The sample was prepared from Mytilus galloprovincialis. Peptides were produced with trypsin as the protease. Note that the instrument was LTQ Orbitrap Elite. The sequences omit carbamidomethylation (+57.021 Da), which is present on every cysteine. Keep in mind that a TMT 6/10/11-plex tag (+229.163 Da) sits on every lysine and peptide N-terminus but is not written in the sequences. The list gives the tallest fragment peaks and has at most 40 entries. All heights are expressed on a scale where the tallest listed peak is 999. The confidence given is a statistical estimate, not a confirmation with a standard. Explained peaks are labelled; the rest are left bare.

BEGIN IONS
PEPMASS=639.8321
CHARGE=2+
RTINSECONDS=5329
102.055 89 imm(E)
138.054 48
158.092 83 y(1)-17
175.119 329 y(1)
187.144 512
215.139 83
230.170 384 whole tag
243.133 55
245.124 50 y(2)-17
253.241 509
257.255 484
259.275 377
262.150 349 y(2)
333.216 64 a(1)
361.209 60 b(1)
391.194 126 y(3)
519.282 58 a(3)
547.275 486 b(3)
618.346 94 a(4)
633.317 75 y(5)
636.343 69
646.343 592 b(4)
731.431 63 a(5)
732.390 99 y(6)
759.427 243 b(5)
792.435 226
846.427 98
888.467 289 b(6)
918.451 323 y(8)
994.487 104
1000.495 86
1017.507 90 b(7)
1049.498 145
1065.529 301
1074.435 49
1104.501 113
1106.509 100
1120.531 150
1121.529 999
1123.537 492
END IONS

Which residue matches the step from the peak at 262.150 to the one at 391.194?
The gap is 129.044, which matches glutamate (E), residue mass 129.043.

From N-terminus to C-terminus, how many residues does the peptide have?
9 residues long.

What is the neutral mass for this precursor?
Applying (m/z − 1.00728) × 2 yields 1277.650 Da.

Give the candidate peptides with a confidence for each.
MGEVIEESR
Conf.: 0.99

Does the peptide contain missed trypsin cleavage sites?
It has none.

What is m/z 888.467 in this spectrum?
m/z 888.467: b(6), the first 6 residues (MGEVIE), charge 1+.